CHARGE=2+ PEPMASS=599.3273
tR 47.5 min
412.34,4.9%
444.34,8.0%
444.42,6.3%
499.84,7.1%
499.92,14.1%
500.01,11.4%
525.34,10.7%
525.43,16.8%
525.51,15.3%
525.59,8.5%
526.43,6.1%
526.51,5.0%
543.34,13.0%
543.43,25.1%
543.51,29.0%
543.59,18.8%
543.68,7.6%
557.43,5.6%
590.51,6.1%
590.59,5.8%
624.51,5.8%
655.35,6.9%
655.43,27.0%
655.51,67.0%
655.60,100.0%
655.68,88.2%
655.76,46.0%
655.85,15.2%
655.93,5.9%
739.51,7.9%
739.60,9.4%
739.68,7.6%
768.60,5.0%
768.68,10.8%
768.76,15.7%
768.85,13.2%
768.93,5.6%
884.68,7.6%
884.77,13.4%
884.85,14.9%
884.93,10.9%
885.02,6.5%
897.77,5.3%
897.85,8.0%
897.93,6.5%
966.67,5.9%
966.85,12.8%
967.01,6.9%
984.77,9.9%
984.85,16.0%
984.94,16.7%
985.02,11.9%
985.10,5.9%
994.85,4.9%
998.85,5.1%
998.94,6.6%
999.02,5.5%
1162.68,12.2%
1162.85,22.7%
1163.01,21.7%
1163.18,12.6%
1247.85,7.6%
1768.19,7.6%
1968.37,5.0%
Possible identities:
#1 VNSEIPSPVAGK, probability 0.90
Elemental formula: C52H88N14O18 | Theoretical neutral mass: 1196.6401 Da | Mass error: -0.0 ppm | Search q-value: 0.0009 | Precursor neutral mass: 1196.640 Da | Residues whose order the peaks leave open: V1-N2, P6-A10, G11-K12
Annotated peaks: 412.34 (b4-H2O+); 525.43 (b5-H2O+); 543.51 (b5+); 590.51 (p-H2O++); 655.60 (y7+); 768.76 (y8+); 897.85 (y9+); 966.85 (y10-H2O+ or a10+); 984.94 (y10+); 994.85 (b10+)

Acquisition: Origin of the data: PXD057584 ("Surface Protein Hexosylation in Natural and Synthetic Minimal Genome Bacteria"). Species listed for the study: Mycoplasmoides genitalium G37 and Mycoplasma mycoides subsp. capri str. GM12. enzyme=trypsin. Mass spectrometer: LTQ Orbitrap Velos Pro. Fragment tolerance: 0.5 m/z.